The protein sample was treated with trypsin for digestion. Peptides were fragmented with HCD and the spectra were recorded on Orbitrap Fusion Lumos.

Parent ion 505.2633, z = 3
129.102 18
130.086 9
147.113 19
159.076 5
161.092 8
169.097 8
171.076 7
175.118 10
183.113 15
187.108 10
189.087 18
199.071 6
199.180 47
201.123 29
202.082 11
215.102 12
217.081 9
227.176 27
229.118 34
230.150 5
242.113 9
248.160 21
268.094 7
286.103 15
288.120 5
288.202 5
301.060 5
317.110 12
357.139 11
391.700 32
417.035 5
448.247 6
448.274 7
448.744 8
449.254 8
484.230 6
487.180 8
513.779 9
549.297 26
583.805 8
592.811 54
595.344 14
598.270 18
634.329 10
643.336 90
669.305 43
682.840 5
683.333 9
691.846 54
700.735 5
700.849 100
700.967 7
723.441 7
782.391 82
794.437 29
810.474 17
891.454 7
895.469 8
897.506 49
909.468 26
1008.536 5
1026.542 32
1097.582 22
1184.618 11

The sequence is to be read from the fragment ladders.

Neutral precursor mass: 1512.768 Da, from m/z 505.2633 at charge 3+.

y ions in order from the C-terminus, measured from water plus a proton (19.018):
y1 147.113: +128.095 = K
y2 248.160: +101.047 = T
y4 448.274: +200.114 = a gap that could be L/I + S, or T + V
y5 595.344: +147.070 = F
y6 723.441: +128.097 = K
y7 810.474: +87.033 = S
y8 897.506: +87.032 = S
y9 1026.542: +129.036 = E
y10 1097.582: +71.040 = A
y11 1184.618: +87.036 = S
How far from the last y ion to MH+? 329.16 = an open gap

These steps get as far as [gap 329.16]SAESSKF[gap 200.114]TK, leaving the gaps open.

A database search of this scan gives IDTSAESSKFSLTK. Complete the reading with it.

329.16 Da is IDT, whose residues add up to 329.159.
200.114 Da is SL, whose residues add up to 200.116.
Total: 1512.767 Da calculated, 1512.768 Da from the precursor.

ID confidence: 99%
Fragment ions: 700.849 [y(13) 2+] | 643.336 [y(12) 2+] | 592.811 [y(11) 2+] | 691.846 [y(13)-H2O 2+] | 897.506 [y(8)] | 229.118 [b(2)] | 1026.542 [y(9)] | 201.123 [a(2)] | 549.297 [y(10) 2+] | 1097.582 [y(10)] | 248.160 [y(2)] | 147.113 [y(1)] | 189.087 [int TS] | 129.102 [y(1)-H2O] | 810.474 [y(7)] | 595.344 [y(5)] | 1184.618 [y(11)] | 634.329 [y(12)-H2O 2+] | 217.081 [int DT] | 513.779 [y(9) 2+] | 130.086 [y(1)-NH3] | 583.805 [y(11)-H2O 2+] | 449.254 [y(8) 2+] | 161.092 [int TS-CO] | 723.441 [y(6)] | 448.274 [y(4)] | 171.076 [int TS-H2O] | 199.071 [int DT-H2O] | 230.150 [y(2)-H2O] | 159.076 [int SA] | 288.120 [int SAE] | 1008.536 [y(9)-H2O]